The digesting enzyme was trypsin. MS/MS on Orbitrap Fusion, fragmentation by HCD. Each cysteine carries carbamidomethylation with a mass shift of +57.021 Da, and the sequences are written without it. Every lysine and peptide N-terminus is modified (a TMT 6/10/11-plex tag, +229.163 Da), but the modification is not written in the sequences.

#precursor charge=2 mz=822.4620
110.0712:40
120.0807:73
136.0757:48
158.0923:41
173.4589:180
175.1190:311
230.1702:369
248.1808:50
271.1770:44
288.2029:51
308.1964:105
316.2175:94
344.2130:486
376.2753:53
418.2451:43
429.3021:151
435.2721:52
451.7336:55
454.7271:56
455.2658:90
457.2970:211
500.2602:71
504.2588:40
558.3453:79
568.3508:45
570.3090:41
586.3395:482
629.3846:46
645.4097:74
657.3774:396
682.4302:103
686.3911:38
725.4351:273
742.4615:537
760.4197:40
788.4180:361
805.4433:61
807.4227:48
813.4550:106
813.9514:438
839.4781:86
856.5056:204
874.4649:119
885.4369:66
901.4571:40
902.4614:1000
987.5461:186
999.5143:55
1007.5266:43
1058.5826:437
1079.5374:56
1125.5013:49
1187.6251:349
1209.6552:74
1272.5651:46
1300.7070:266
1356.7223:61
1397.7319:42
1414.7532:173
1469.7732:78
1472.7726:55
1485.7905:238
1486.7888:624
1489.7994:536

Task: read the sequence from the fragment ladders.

Precursor at m/z 822.4620 and 2+, hence neutral mass 1642.909 Da.

y ladder, read from the C-terminal end, beginning with water plus a proton (19.018):
y1 175.1190: +156.1012 = R
y2 288.2029: +113.0839 = L/I
y3 435.2721: +147.0692 = F
y5 645.4097: +210.1376 = a gap that fits L/I + P (order open)
y6 742.4615: +97.0518 = P
y7 856.5056: +114.0441 = N
y8 987.5461: +131.0405 = M
y9 1058.5826: +71.0365 = A
y10 1187.6251: +129.0425 = E
y11 1300.7070: +113.0819 = L/I
From: last y ion; to: whole peptide (MH+); difference: 343.21 = N with the terminal +229.16

b series, read from the N-terminus, starting from a proton (1.007):
b1 344.2130: +343.2057 = N with the terminal +229.16
b2 457.2970: +113.0840 = L/I
b3 586.3395: +129.0425 = E
b4 657.3774: +71.0379 = A
b5 788.4180: +131.0406 = M
b6 902.4614: +114.0434 = N
b7 999.5143: +97.0529 = P
b9 1209.6552: +210.1409 = a gap that fits L/I + P (order open)
b10 1356.7223: +147.0671 = F
Last b ion to MH+ minus water: 269.18 = a gap that fits L/I + R (order open)

So far the sequence reads NLEAMNP[210.1409 Da]FLR, with masses in place of the unread parts. L stands for leucine or isoleucine, which have the same mass.

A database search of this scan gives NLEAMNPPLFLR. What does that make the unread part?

- PL: calculated 210.137, observed 210.1409
Calculated mass 1642.907 Da; observed 1642.909 Da.

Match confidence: 99%
Explained peaks:
120.08: Imm-F
158.09: y1-NH3
175.12: y1
230.17: intact tag
271.18: y2-NH3
288.20: y2
308.20: int. PPL
316.22: a1
344.21: b1
418.25: y3-NH3
429.30: a2
435.27: y3
455.27: int. PPLF
457.30: b2
558.35: a3
568.35: int. PPLFL
586.34: b3
629.38: a4
645.41: y5
657.38: b4
725.44: y6-NH3
742.46: y6
760.42: a5
788.42: b5
813.46: prec-H2O++
813.95: prec-NH3++
839.48: y7-NH3
856.51: y7
874.46: a6
885.44: b6-NH3
902.46: b6
987.55: y8
999.51: b7
1058.58: y9
1079.54: b8-NH3
1187.63: y10
1209.66: b9
1300.71: y11
1356.72: b10